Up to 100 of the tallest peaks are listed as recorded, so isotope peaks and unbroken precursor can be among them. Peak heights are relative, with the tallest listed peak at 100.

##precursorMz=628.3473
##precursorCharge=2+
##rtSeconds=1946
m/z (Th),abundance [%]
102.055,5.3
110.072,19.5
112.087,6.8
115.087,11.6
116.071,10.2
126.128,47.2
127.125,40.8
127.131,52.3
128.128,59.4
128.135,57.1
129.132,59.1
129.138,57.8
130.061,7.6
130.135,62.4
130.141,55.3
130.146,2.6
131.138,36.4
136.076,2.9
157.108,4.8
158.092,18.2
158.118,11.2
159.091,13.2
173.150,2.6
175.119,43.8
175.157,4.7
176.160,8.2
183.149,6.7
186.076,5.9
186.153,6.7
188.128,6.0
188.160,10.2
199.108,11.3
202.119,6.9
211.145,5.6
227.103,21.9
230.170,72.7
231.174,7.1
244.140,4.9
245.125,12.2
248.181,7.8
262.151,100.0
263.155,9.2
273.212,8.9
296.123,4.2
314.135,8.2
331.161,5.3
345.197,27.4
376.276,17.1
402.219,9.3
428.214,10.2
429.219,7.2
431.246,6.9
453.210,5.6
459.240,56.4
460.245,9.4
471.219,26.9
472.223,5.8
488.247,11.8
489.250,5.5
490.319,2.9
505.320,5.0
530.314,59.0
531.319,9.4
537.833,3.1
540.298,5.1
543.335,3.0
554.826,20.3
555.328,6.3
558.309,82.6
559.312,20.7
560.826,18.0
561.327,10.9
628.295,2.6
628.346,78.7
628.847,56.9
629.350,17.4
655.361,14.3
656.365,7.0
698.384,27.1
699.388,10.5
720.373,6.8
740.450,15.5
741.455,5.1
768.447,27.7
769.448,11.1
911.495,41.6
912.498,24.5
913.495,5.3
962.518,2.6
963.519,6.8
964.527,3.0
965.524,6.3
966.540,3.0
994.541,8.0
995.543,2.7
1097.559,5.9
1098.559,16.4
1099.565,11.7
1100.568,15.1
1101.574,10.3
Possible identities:
1. (tmt)-DGGVPLPESR 0.99
Modified residues: a TMT 6/10/11-plex tag on the N-terminus; Elemental formula: C51[13C]4H91N14[15N]O18; Monoisotopic mass: 1254.6771 Da; Error: +2.3 ppm; Backbone bonds with an ion: 8 of 9; Source protein: BTB/POZ domain-containing adapter for CUL3-mediated RhoA degradation protein 3 (Kctd10, Q922M3); Measured neutral mass: 1254.680 Da
Fragment matches:
- y2, 262.151
- b4, 558.309
- precursor(2+), 628.346
- tag ion, 230.170
- tag reporter, 130.135
- tag reporter, 128.128
- tag reporter, 129.132
- a4, 530.314
- tag reporter, 129.138
- tag reporter, 128.135
- precursor(2+) 13C, 628.847
- b3, 459.240
- tag reporter, 130.141
- tag reporter, 127.131
- tag reporter, 126.128
- y1, 175.119
- y9, 911.495
- tag reporter, 127.125
- tag reporter, 131.138
- b6, 768.447
- b1, 345.197
- y6, 698.384
- y4-17, 471.219
- y9 13C, 912.498
- internal PE, 227.103
- b4 13C, 559.312
- y1-17, 158.092
- precursor(2+) 13C2, 629.350
- a6, 740.450
- b5, 655.361
- y2-17, 245.125
- y4, 488.247
- internal PE-28, 199.108
- b6 13C, 769.448
- y6 13C, 699.388
- b3 13C, 460.245
- a4 13C, 531.319
- b2, 402.219
- y2 13C, 263.155
- internal PES, 314.135
- b8, 994.541
- tag ion 13C, 231.174
- b5 13C, 656.365
- a3, 431.246
- Imm-R-17, 112.087
- internal PL-28, 183.149
- y4-17 13C, 472.223
- internal PL, 211.145
- y4 13C, 489.250
- y9 13C2, 913.495
- Imm-E, 102.055
- b4-18, 540.298
- a6 13C, 741.455
- y2-18, 244.140
- y1-18, 157.108
- internal PES-18, 296.123
- a8, 966.540
- b8 13C, 995.543
- tag reporter, 130.146

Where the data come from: This sample is of Mus musculus origin. Digestion protease: trypsin. Note that the data were acquired on Q Exactive with HCD fragmentation.